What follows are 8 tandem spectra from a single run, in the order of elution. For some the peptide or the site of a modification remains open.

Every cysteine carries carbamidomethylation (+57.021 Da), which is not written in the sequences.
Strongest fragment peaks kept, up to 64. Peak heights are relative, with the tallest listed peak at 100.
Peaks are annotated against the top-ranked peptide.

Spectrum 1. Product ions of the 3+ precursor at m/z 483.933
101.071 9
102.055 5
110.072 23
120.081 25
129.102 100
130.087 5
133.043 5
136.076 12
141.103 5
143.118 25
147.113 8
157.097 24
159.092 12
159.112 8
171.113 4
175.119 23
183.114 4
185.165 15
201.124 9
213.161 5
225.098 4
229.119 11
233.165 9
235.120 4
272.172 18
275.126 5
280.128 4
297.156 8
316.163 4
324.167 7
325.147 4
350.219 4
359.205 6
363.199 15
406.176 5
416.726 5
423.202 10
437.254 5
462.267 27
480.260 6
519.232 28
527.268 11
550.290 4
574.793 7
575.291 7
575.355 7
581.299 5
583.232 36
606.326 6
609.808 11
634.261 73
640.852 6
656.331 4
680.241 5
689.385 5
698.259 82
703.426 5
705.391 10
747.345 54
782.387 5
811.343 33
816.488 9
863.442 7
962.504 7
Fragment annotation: 175.119 y1 | 363.199 y3 | 462.267 y4 | 575.355 y5 | 863.442 y7 | 962.504 y8 | 550.290 y9++ | 213.161 b2 | 350.219 b3 | 609.808 y10-H2O++ | 185.165 a2 | 101.071 imm(Q) | 110.072 imm(H) | 133.043 imm(C(cam))
Possible identities:
1. VLHHVCQIVSTR as its M+1 isotope, fairly confident, 95%
Formula: C62H105N21O17S
Monoisotopic mass: 1447.7718 Da
Bonds covered: 8 of 11
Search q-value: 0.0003
Source protein: Phosphotransferase (DPMN_066705, A0A9D3YWT8)

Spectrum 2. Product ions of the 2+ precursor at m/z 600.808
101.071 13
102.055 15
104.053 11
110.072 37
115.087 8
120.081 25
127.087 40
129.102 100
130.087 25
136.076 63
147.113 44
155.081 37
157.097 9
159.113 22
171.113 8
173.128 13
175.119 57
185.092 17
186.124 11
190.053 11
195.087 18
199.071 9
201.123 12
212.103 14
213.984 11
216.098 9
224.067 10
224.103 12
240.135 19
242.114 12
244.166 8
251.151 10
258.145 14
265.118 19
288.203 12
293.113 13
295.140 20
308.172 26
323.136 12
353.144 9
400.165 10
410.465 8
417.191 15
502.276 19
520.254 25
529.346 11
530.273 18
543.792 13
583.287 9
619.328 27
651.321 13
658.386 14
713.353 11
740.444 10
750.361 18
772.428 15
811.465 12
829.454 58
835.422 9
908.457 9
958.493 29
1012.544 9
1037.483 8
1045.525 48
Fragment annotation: 175.119 y1 | 288.203 y2 | 529.346 y4 | 658.386 y5 | 772.428 y6 | 829.454 y7 | 958.493 y8 | 1045.525 y9 | 155.081 b2 | 242.114 b3 | 224.103 b3-H2O | 353.144 b4-H2O | 127.087 a2 | 101.071 imm(Q) | 102.055 imm(E)
Possible identities:
1. GPSEGNEQLLR as its M+1 isotope, confident, 99%
Formula: C49H82N16O19
Monoisotopic mass: 1198.5942 Da
Bonds covered: 8 of 10
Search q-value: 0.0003
Source protein: Selenoprotein O (DPMN_127865, A0A9D4GYD4)

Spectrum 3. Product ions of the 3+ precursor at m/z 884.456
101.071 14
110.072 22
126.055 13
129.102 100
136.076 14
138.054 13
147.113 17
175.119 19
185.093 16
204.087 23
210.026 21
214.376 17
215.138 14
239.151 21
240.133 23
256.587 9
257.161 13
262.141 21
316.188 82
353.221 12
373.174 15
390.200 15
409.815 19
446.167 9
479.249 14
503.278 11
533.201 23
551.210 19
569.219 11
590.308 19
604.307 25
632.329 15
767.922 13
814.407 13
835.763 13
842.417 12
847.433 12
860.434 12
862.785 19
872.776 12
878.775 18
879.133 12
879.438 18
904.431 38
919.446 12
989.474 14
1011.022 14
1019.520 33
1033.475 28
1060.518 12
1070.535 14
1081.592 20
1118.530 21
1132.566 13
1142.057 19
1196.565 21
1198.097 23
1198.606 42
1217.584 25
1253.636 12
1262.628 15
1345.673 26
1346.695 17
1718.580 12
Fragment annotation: 147.113 y1 | 262.141 y2 | 390.200 y3 | 503.278 y4 | 632.329 y5 | 860.434 y7 | 989.474 y8 | 1019.520 y17++ | 1198.097 y20++ | 257.161 b2 | 1070.535 b9 | 604.307 b10++ | 129.102 y1-H2O | 373.174 y3-NH3 | 842.417 y7-H2O | 1011.022 y17-NH3++ | 1132.566 y19-H2O++ | 1253.636 y21-NH3++ | 239.151 b2-H2O | 240.133 b2-NH3 | 353.221 b3-NH3 | 878.775 parent-NH3+++ | 101.071 imm(Q) | 110.072 imm(H) | 1198.606 y20++ isotope
Possible identities:
1. KQLEDTVQQHGK(+14.02)LE(+14.02)ELDELQDK, tentative, 45%
2. KQLE(+14.02)D(+14.02)TVQQHGKLEELDELQDK, doubtful, 20%
3. KQLED(+14.02)TVQQHGK(+14.02)LEELDELQDK, doubtful, 5%
4. KQLEDTVQQHGKLE(+14.02)E(+14.02)LDELQDK, doubtful, 5%
Same sequence; the site is what is uncertain.

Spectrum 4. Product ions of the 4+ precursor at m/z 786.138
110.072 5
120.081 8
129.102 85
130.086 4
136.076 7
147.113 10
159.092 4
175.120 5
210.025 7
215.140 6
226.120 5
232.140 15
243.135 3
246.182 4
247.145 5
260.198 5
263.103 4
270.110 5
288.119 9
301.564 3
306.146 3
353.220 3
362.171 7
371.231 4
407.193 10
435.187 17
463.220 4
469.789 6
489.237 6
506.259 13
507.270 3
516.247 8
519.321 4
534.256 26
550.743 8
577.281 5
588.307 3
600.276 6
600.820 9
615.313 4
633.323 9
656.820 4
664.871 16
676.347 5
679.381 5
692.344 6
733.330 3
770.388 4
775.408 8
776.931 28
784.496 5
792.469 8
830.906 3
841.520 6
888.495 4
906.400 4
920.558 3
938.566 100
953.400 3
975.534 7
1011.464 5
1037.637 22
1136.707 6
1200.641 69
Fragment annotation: no assignments
Possible identities: none found

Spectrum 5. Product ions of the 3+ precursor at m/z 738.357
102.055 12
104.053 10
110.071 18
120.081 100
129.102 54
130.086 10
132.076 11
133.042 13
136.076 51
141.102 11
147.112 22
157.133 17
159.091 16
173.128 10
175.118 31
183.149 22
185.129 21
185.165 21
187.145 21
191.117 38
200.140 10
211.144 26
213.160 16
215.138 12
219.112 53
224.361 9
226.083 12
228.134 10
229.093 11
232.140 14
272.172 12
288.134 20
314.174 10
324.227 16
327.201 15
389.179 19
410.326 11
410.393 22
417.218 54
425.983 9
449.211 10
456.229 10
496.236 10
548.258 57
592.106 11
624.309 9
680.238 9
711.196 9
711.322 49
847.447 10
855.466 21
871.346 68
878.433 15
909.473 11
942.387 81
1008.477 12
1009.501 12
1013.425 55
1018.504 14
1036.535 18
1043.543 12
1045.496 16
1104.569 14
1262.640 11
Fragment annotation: 175.118 y1 | 232.140 y2 | 417.218 y4 | 548.258 y5 | 711.322 y6 | 871.346 y7 | 942.387 y8 | 1013.425 y9 | 219.112 b2 | 288.134 b3-H2O | 389.179 b4-H2O | 191.117 a2 | 183.149 internal PL-CO | 200.140 internal LN-CO | 211.144 internal PL | 228.134 internal LN | 229.093 internal NN | 324.227 internal PLL | 104.053 imm(M) | 120.081 imm(F) | 133.042 imm(C(cam)) | 136.076 imm(Y)
Possible identities:
1. FASTPLLLNNQAACYMGQGR as its M+1 isotope, tentative, 45%
2. FASTPLLLN(+0.98)NQAACYMGQGR, doubtful, 20%
3. FASTPLLLNN(+0.98)QAACYMGQGR, doubtful, 15%
Deamidation and a 13C precursor both add about 1 Da.
Source protein: Coatomer subunit epsilon (DPMN_073255, A0A9D4BYP7)

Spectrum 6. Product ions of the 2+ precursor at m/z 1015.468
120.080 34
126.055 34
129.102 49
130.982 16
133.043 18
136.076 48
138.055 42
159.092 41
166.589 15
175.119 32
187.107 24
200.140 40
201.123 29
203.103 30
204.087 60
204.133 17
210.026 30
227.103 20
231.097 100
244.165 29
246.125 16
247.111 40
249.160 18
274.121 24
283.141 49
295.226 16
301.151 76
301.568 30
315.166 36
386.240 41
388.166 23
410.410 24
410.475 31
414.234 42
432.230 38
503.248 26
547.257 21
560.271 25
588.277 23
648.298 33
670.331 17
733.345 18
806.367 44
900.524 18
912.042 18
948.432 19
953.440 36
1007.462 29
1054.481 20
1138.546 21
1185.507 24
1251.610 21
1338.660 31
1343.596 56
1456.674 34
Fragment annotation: 247.111 y2 | 432.230 y4 | 547.257 y5 | 648.298 y6 | 806.367 y8 | 953.440 y9 | 1054.481 y10 | 1185.507 y11 | 1343.596 y13 | 1456.674 y14 | 187.107 b2 | 301.151 b3 | 414.234 b4 | 283.141 b3-H2O | 670.331 b6-NH3 | 386.240 a4 | 315.166 internal SNI | 388.166 internal NIC | 120.080 imm(F) | 133.043 imm(C(cam))
Possible identities:
1. VSNICLGTMTFGTTDKGPM, confident, 99%
Formula: C85H140N22O29S3
Monoisotopic mass: 2028.9319 Da
Bonds covered: 13 of 18
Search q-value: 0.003

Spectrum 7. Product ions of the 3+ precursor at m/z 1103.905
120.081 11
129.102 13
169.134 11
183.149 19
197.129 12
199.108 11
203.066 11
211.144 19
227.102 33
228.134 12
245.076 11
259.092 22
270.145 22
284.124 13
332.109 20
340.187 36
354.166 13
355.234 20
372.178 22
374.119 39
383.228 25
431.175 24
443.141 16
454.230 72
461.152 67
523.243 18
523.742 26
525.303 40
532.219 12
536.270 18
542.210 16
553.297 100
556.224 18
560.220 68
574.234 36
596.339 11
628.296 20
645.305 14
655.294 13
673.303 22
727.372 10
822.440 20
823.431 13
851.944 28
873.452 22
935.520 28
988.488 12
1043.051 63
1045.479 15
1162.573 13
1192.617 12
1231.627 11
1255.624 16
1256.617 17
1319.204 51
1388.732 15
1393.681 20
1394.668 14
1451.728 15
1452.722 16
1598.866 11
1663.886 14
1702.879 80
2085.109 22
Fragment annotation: 873.452 y7 | 988.488 y8 | 1393.681 y11 | 1702.879 y14 | 851.944 y14++ | 2085.109 y18 | 1043.051 y18++ | 1319.204 y23++ | 431.175 b4 | 560.220 b5 | 673.303 b6 | 129.102 y1-H2O | 284.124 b3-H2O | 542.210 b5-H2O | 655.294 b6-H2O | 645.305 a6 | 270.145 internal PTA | 332.109 internal SDE | 340.187 internal EIP | 354.166 internal EEI-H2O | 372.178 internal EEI | 374.119 internal DEE | 383.228 internal PTAI | 454.230 internal PELN | 461.152 internal SDEE | 553.297 internal PELNV
Possible identities:
1. VSDEEIPELNVPTAIPLVYELDENMRPVK, fairly confident, 90%
Formula: C147H237N35O49S
Monoisotopic mass: 3308.6850 Da
Bonds covered: 8 of 28
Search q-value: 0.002
Source protein: Phosphoglycerate mutase (DPMN_164016, A0A9D4ESX3)

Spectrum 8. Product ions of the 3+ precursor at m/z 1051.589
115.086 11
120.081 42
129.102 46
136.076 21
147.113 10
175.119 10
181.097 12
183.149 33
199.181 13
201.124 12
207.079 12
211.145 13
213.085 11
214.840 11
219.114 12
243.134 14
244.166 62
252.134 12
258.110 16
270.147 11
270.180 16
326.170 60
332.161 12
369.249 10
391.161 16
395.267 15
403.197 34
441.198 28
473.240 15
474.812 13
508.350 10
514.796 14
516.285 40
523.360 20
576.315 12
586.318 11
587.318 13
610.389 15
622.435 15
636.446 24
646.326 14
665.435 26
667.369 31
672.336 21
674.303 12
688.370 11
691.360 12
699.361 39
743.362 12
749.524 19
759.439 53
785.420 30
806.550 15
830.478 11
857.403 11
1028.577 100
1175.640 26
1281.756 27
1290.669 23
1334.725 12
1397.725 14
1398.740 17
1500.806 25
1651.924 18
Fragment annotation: 147.113 y1 | 244.166 y2 | 759.439 y7 | 830.478 y8 | 1028.577 y10 | 514.796 y10++ | 1175.640 y11 | 1290.669 y12 | 1500.806 y14 | 665.435 b6 | 1281.756 b12 | 1651.924 b16 | 129.102 y1-H2O | 211.145 b2-NH3 | 258.110 internal ADA | 326.170 internal IDP | 332.161 internal PAY | 391.161 internal GFAD | 403.197 internal APAY | 441.198 internal DPID | 473.240 internal PIDF | 120.081 imm(F) | 136.076 imm(Y)
Possible identities:
1. VKPLARILGFADAAIDPIDFPTAPAYAIPK as its M+1 isotope, fairly confident, 90%
Formula: C150H235N35O39
Monoisotopic mass: 3150.7481 Da
Bonds covered: 10 of 29
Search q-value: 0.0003

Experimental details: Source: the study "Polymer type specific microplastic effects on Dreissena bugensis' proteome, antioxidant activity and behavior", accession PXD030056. The sample material stems from Dreissena rostriformis bugensis. Sample conditions: material: digestive gland. Proteins were proteolysed with trypsin. The instrument in this experiment was Q Exactive HF-X.